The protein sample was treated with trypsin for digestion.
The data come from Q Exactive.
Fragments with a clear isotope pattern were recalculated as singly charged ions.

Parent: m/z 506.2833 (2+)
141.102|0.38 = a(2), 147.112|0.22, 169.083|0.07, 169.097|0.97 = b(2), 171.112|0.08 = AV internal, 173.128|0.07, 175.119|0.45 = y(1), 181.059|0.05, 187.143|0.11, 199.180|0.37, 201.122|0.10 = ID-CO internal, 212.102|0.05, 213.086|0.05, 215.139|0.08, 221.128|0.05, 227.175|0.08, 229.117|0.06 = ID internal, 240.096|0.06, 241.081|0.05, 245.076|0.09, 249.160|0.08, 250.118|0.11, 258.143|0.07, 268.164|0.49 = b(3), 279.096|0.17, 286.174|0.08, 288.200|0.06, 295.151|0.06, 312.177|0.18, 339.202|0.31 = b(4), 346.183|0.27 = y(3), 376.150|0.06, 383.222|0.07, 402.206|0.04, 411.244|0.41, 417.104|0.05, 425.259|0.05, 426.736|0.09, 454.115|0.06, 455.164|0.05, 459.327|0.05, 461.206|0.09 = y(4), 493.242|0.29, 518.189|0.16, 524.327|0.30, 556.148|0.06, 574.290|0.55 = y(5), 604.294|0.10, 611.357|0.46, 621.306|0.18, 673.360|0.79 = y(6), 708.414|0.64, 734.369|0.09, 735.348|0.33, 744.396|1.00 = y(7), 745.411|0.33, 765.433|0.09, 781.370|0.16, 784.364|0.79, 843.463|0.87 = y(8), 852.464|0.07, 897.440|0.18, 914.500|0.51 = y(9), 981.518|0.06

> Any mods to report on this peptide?
None to report.

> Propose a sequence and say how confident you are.
PAVAVIDNGR
Match probability: 0.99

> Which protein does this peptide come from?
Structural maintenance of chromosomes flexible hinge domain-containing protein 1 (SMCHD1, A6NHR9), residues 178 to 187.

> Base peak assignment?
m/z 744.396 = y(7); the last 7 residues (AVIDNGR), charge 1+.

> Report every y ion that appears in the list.
y1, y3, y4, y5, y6, y7, y8 and y9.

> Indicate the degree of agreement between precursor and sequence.
Compared with the calculated m/z (506.2827), the error amounts to +1.1 ppm.